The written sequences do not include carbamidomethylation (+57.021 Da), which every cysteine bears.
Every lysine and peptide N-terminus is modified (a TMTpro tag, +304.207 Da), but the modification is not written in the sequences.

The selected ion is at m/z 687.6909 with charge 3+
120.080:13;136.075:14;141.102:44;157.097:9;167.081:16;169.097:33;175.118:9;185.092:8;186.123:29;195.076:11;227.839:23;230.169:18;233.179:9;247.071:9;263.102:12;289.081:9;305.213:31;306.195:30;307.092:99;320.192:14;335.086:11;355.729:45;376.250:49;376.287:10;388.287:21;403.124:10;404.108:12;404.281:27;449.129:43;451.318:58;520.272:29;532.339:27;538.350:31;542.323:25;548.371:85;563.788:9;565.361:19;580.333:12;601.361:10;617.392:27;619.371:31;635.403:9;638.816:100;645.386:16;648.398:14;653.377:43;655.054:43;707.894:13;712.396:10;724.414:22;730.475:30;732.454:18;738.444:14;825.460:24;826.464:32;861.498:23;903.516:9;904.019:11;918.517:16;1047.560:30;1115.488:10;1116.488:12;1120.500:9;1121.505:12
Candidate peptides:
#1 APS(ph)PVVSPTEM(ox)NK (confidence 90%)
Mods: phosphorylation on S3 and oxidation on M11; Matched intensity: 17%; From protein: SH3 and multiple ankyrin repeat domains protein 2 (SHANK2, Q9UPX8); Protein positions: 1707-1719; Observed mass: 2060.051 Da; Residues the ladder does not order: P2-V6, P8-E10
Labelled peaks:
305.21,cleaved tag
376.25,b1
451.32,y1
520.27,y6²⁺
542.32,b3-H3PO4
563.79,y7²⁺
565.36,y2
648.40,y3-CH4SO
712.40,y3
738.44,b5-H3PO4

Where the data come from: This one is from Homo sapiens. The sample: method: TMTpro 18-plex, Orbitrap HCD MS2. Proteolysis: trypsin. Precursor fragmentation: HCD.